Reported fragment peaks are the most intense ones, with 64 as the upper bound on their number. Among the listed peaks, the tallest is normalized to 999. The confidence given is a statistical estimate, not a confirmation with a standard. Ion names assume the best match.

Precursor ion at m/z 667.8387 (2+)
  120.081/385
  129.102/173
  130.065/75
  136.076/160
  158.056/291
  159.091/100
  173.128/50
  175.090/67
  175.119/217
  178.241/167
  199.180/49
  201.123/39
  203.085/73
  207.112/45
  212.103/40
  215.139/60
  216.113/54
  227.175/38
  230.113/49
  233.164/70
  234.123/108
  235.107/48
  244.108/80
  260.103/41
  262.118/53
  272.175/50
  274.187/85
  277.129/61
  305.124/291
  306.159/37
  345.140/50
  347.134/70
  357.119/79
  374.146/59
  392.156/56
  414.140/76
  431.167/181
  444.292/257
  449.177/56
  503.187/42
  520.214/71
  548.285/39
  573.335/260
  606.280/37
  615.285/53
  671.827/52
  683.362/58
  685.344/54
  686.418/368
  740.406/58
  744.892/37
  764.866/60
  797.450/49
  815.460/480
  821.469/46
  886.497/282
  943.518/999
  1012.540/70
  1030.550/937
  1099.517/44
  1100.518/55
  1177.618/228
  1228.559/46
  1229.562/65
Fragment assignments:
- 120.08: imm(F)
- 158.06: b1
- 175.12: y1
- 207.11: internal-FS-CO
- 235.11: internal-FS
- 274.19: y2
- 277.13: a2
- 305.12: b2
- 345.14: internal-SGAE
- 374.15: b3-H2O
- 392.16: b3
- 431.17: b4-H2O
- 444.29: y4
- 449.18: b4
- 503.19: b5-NH3
- 520.21: b5
- 573.34: y5
- 686.42: y6
- 797.45: y7-H2O
- 815.46: y7
- 886.50: y8
- 943.52: y9
- 1012.54: y10-H2O
- 1030.55: y10
- 1177.62: y11
Possible sequences:
1. [+43.0058]-NFSGAELEGLVR	90%
PTMs: carbamylation on the N-terminus
Elemental formula: C57H91N17O20
Theoretical neutral mass: 1333.6626 Da
Cleavages seen: 10 of 11
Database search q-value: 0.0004
Source protein: Vesicle-fusing ATPase (NSF, P46459)
Organism: Homo sapiens

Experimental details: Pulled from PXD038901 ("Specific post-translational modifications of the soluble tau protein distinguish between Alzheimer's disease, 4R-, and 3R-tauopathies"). Species sampled: Homo sapiens. Sample details: material: post mortem brain cortex. Proteins were digested with trypsin. MS instrument: Orbitrap Fusion Lumos | fragmentation: HCD.